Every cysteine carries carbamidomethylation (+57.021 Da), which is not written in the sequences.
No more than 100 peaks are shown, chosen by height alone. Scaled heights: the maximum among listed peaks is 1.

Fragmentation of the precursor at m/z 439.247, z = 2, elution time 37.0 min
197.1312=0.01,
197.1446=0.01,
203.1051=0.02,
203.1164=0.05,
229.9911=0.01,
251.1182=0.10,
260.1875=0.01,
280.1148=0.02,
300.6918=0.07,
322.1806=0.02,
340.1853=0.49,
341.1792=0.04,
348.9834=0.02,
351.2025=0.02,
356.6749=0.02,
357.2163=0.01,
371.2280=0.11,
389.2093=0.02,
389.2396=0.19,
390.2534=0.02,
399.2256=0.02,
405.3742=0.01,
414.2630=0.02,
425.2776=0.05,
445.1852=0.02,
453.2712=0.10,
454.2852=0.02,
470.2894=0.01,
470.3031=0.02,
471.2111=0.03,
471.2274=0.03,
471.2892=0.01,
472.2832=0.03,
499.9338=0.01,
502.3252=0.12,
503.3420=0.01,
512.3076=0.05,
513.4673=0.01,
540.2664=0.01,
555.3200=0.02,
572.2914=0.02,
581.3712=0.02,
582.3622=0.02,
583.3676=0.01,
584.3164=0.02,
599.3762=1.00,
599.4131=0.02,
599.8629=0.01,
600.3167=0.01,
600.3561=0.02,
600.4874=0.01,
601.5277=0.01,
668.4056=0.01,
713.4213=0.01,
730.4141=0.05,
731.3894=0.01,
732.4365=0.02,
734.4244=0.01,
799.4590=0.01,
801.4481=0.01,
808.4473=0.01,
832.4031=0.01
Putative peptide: FMPIEIK
How sure: high
Elemental formula: C42H68N8O10S; Share of listed intensity explained: 71%; Cleavages seen: 5 of 6; Protein's organism: Caulobacter vibrioides; Cleavage: one end was not made by the enzyme
Identified fragments:
y5 599.3762
PIE internal 340.1853
y3 389.2396
y4 502.3252
y3-18 371.2280
PIEI internal 453.2712
a2 251.1182
y6 730.4141
MPIE internal 471.2274
y5-18 581.3712
b6 731.3894

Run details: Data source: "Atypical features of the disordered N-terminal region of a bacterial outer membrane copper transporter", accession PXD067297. In terms of species, the sample is from Caulobacter vibrioides NA1000. Sample conditions: strain: NA1000; medium: PYE. Proteins were cut into peptides with trypsin. Instrument used: timsTOF Pro.